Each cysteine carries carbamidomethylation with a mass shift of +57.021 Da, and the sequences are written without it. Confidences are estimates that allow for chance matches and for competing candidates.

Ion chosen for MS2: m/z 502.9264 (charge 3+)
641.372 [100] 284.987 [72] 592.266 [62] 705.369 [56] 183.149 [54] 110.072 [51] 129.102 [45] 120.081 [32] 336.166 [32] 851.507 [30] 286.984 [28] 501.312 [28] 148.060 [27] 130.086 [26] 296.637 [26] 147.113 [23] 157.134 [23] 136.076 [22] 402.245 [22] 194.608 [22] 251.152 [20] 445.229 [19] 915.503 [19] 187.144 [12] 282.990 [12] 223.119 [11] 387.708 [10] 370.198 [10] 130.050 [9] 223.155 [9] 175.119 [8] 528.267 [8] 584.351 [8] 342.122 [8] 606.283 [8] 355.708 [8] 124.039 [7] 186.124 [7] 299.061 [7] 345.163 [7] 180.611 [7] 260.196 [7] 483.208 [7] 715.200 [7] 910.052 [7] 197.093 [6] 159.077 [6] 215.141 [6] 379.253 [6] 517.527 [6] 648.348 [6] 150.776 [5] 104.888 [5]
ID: HIHGM(+15.99)PLGM(+15.99)VLNR (firm, 99%)
Modified residues: oxidation on M5 and oxidation on M9
Chemical formula: C64H107N21O17S2
Monoisotopic mass: 1505.7595 Da
Bond coverage: 10 of 12
Neutral mass: 1505.757 Da
Stretches of unproven order: H1-I2, L11-N12
Peak assignments:
110.072	imm. H
175.119	y1
194.608	b3++
223.119	b4++
223.155	a2
251.152	b2
296.637	b5++
342.122	int HGM(+15.99)
345.163	b6++
370.198	b3-H2O
402.245	y3
445.229	b4
501.312	y4
528.267	b5-CH4SO
584.351	y5-CH4SO
592.266	b5
641.372	y6-CH4SO
648.348	y5
705.369	y6
851.507	y8-CH4SO
915.503	y8

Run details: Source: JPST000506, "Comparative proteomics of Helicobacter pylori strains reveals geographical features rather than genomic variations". Conditions of this sample: organism: Helicobacter pylori. Enzymatic digestion was performed using trypsin.